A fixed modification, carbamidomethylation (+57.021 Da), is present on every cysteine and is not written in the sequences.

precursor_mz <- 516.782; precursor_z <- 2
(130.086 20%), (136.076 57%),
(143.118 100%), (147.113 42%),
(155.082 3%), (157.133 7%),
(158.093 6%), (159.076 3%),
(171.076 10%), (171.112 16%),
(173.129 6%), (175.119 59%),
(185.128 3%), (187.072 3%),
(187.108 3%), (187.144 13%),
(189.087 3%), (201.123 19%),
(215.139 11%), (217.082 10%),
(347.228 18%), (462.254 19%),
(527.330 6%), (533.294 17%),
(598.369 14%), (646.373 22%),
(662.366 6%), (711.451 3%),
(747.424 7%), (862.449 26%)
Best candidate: IGDTELGSLK, confident
Molecular formula: C44H77N11O17
Calculated monoisotopic mass: 1031.5499 Da
Annotation: y1 = 147.113, y3 = 347.228, y6 = 646.373, y7 = 747.424, y8 = 862.449, b2 = 171.112, y1-NH3 = 130.086, a2 = 143.118, int SL-CO = 173.129, int DT-CO = 189.087, int SL = 201.123, int DT = 217.082

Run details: The protease used was trypsin. Spectra were acquired on Q Exactive.